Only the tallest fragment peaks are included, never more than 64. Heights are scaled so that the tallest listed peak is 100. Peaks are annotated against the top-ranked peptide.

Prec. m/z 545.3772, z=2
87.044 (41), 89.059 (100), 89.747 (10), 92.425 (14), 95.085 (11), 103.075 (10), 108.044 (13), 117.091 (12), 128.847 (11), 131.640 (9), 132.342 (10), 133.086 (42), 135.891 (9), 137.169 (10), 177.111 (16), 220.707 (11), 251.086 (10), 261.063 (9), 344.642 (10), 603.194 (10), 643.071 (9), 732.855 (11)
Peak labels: none
Peptide call: unknown

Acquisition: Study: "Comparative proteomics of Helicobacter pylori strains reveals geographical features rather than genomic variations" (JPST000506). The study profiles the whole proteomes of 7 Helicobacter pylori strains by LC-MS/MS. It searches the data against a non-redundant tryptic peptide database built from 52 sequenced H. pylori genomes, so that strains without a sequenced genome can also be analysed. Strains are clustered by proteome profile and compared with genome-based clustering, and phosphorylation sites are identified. Sample conditions: organism: Helicobacter pylori. The protein sample was treated with trypsin for digestion.